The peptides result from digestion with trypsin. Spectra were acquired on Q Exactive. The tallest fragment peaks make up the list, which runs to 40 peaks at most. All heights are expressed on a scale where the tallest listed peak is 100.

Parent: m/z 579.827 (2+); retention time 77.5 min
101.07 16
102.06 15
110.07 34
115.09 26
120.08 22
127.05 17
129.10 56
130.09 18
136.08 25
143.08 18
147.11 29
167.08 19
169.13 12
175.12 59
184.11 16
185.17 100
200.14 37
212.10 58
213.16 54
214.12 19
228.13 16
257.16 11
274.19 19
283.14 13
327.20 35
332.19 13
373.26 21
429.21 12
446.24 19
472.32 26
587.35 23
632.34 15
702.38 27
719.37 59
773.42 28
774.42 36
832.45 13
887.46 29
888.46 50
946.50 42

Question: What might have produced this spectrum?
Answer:
  IVNISSVNGQK: 0.99

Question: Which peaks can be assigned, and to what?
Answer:
147.11 y(1)
332.19 y(3)
446.24 y(4)
632.34 y(6)
719.37 y(7)
832.45 y(8)
946.50 y(9)
213.16 b(2)
327.20 b(3)
129.10 y(1)-H2O
130.09 y(1)-NH3
257.16 y(2)-H2O
429.21 y(4)-NH3
185.17 a(2)
101.07 Imm-Q

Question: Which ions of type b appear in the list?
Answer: b2 and b3.

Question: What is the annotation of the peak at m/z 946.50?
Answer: Ion: y(9). m/z: 946.50. Corresponds to the last 9 residues (NISSVNGQK), charge 1+.

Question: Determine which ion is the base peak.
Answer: m/z 185.17 is due to a(2), that is, the first 2 residues (IV), charge 1+, minus CO.

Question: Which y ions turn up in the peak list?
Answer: y1, y3, y4, y6, y7, y8 and y9.